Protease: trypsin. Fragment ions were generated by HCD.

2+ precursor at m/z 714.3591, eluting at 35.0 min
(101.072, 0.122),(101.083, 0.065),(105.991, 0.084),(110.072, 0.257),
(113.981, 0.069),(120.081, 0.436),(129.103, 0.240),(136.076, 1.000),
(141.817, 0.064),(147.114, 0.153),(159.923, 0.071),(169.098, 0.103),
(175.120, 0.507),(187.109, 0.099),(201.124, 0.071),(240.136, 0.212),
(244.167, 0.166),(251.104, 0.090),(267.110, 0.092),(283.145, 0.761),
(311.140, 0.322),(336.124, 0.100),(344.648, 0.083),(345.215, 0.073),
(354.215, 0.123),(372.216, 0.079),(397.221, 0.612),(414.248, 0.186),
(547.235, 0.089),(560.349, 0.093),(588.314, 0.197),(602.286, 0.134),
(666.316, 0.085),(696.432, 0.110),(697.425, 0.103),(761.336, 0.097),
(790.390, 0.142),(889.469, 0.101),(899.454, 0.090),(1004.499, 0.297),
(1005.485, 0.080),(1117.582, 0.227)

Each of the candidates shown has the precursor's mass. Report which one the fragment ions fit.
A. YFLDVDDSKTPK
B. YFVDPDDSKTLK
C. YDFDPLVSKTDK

Choose A, YFLDVDDSKTPK. Counting the matched b and y ions gives 9 for A, 3 for B and 1 for C.

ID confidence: very high, 99%
Identified fragments: y1 +K = 147.114, y2 +P = 244.167, y3 +T = 345.215, y5 +SK = 560.349, y7 +DD = 790.390, y8 +V = 889.469, y9 +D = 1004.499, y10 +L = 1117.582, b2 +YF = 311.140, y1-H2O = 129.103, a2 = 283.145, imm F = 120.081, imm Y = 136.076